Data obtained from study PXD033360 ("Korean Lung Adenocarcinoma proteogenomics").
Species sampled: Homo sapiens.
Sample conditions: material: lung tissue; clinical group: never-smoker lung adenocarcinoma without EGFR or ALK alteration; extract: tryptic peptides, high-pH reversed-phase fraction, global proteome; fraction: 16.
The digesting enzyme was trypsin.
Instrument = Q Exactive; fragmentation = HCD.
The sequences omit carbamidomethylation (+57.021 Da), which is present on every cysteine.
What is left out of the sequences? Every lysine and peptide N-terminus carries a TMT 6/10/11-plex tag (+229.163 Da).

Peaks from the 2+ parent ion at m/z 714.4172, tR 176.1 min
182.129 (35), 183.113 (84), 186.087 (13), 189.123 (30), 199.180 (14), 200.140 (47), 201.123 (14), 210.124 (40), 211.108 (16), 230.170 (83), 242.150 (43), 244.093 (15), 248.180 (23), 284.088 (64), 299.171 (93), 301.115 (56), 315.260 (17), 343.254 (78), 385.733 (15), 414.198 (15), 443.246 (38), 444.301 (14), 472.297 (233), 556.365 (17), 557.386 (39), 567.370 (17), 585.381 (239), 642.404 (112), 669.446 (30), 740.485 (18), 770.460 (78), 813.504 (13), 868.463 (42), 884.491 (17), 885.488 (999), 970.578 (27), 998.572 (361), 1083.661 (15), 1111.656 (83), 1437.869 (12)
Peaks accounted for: 189.123 [y2]; 343.254 [b1]; 472.297 [b2]; 585.381 [b3]; 642.404 [b4]; 770.460 [b5]; 885.488 [b6]; 998.572 [b7]; 1111.656 [b8]; 299.171 [y3-H2O]; 567.370 [b3-H2O]; 868.463 [b6-NH3]; 315.260 [a1]; 444.301 [a2]; 557.386 [a3]; 970.578 [a7]; 1083.661 [a8]; 186.087 [int. GQ]; 242.150 [int. IQ]; 244.093 [int. QD]; 301.115 [int. GQD]; 414.198 [int. IGQD]; 230.170 [intact tag]
First choice: LEIGQDLIQVA
Confidence: 0.99
Runners-up: none close
Modifications: only the fixed ones
Molecular formula: C61[13C]4H111N14[15N]O20
Calculated monoisotopic mass: 1426.8234 Da
From protein: Collagen alpha-3(VI) chain (COL6A3, P12111)
Position in protein: 475-485
Precursor neutral mass: 1426.820 Da
Termini: one end was not made by the enzyme
Residues whose order the peaks leave open: V10-A11